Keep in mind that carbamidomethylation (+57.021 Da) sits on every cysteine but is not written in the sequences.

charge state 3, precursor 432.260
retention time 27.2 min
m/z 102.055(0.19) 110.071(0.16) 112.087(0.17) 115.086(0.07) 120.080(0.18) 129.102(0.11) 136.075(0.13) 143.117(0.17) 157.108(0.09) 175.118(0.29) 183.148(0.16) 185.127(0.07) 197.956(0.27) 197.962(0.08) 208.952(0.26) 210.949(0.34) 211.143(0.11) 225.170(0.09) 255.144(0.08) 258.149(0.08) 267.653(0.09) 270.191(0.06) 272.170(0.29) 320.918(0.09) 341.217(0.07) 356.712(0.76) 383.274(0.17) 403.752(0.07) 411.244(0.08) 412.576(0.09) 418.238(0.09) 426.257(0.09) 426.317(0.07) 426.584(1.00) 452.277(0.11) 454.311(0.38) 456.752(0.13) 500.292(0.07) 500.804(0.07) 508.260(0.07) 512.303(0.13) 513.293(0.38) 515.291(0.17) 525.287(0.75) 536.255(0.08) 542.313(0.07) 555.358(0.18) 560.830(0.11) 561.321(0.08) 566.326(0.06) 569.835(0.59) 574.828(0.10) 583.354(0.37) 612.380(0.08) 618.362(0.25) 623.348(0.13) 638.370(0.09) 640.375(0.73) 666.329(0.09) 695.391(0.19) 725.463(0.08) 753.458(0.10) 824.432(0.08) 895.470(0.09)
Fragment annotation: {"y1+": 175.118, "y2+": 272.170, "y4+": 542.313, "y6++": 356.712, "y8++": 456.752, "y9++": 513.293, "y10++": 569.835, "b2+": 270.191, "b3+": 383.274, "b4+": 454.311, "b5+": 583.354, "b6+": 640.375, "b7+": 753.458, "b9++": 512.303, "b10++": 560.830, "y1-H2O+": 157.108, "y2-NH3+": 255.144, "y3-NH3+": 411.244, "y4-NH3+": 525.287, "y5-NH3+": 638.370, "y6-NH3+": 695.391, "y7-NH3+": 824.432, "y8-NH3+": 895.470, "y10-NH3++": 561.321, "b5-NH3+": 566.326, "b6-NH3+": 623.348, "a4+": 426.317, "a5+": 555.358, "a6+": 612.380, "a7+": 725.463, "parent-H2O+++": 426.257, "parent-NH3+++": 426.584, "internal-LA": 185.127, "E immonium": 102.055, "R-NH3 immonium": 112.087}
Sequence: RLLAEGINRPR, 99%
Modifications: none | Chemical formula: C55H99N21O15 | Calculated mass: 1293.7630 Da | Explained intensity: 69% | Neutral mass: 1293.758 Da | Stretches of unproven order: N8-R9

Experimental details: The material is from Homo sapiens. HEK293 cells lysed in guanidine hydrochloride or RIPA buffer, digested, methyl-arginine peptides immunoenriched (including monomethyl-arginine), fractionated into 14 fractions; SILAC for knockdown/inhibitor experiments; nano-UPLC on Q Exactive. Experimental condition: strain: HEK293; material: cells; method: SILAC labelling; fraction: 10. For digestion, trypsin was used. Peptides were fragmented with HCD.